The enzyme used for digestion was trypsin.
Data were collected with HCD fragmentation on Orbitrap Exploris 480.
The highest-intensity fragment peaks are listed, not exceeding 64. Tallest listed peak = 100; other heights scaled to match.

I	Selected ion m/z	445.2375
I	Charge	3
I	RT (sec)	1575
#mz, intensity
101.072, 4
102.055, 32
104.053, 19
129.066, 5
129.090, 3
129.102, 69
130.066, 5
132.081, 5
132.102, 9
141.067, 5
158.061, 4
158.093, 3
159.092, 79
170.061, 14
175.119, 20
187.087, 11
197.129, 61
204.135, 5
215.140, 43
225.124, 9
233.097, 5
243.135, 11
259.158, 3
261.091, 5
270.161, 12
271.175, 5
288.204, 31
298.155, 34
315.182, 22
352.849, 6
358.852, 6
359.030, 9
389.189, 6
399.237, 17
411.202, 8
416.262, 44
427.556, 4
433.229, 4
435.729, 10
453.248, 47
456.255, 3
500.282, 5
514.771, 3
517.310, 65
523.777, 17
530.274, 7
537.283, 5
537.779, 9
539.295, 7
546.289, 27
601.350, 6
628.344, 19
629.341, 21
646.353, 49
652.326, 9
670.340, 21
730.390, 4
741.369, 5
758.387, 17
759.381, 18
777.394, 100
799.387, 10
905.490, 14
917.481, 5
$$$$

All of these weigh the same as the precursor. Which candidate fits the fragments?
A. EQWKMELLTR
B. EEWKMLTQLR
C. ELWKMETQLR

It's C: ELWKMETQLR. For the b and y ions, the match counts are 1 for A, 5 for B and 11 for C.

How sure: 0.99
Fragment ions: 777.394 (y6); 159.092 (imm W); 517.310 (y4); 646.353 (y5); 453.248 (y7^2); 416.262 (y3); 215.140 (a2); 102.055 (a1); 288.204 (y2); 546.289 (y8^2); 315.182 (internal WK); 670.340 (b5-H2O); 175.119 (y1); 104.053 (imm M); 628.344 (y5-H2O); 759.381 (y6-H2O); 399.237 (y3-NH3); 905.490 (y7); 243.135 (b2); 799.387 (b6-H2O); 225.124 (b2-H2O); 537.779 (y8-NH3^2); 411.202 (b3-H2O); 539.295 (b4-H2O); 389.189 (internal KME); 500.282 (y4-NH3); 233.097 (internal ME-CO); 271.175 (y2-NH3); 261.091 (internal ME); 537.283 (y8-H2O^2); 101.072 (imm Q); 158.093 (y1-NH3); 259.158 (y4^2)